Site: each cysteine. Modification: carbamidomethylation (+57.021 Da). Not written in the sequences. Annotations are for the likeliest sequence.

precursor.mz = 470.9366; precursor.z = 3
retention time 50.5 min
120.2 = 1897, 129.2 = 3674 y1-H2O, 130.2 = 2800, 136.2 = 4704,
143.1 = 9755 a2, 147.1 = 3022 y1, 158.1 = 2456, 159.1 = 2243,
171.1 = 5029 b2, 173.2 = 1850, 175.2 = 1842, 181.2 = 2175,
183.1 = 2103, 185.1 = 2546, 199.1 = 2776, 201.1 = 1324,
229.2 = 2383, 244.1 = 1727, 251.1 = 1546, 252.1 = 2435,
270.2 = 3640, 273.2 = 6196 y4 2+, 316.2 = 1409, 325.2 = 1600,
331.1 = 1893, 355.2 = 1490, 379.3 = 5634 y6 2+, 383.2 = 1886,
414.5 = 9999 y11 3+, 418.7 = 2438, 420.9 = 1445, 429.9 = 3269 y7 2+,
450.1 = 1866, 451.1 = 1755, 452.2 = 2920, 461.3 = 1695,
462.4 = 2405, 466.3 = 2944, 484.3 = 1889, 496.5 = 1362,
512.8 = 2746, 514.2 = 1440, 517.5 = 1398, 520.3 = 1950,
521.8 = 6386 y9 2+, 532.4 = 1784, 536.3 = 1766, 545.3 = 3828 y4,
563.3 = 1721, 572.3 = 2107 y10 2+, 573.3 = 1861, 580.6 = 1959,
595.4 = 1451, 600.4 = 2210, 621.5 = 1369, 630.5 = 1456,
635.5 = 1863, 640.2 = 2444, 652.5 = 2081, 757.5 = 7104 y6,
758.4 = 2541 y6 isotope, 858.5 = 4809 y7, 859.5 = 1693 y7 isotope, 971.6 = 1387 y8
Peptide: GLPTALTPDLREK (0.99)
Calculated monoisotopic mass: 1409.7878 Da
Backbone bonds with an ion: 8 of 12
From protein: Glutamate--tRNA ligase 1 (gltX1, A9W910)
Precursor neutral mass: 1409.788 Da
Residues whose order the peaks leave open: G1-L2, P8-D9, L10-E12

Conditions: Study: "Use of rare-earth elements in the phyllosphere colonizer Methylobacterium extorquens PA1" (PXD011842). Organism(s): Methylorubrum extorquens PA1. Sample details: strain: PA1; material: bacterial cells; setting: in planta (Arabidopsis thaliana phyllosphere). The peptides result from digestion with trypsin. For these measurements the instrument was Orbitrap Fusion and fragmentation was done by HCD. Fragment m/z values are accurate only to about 0.5.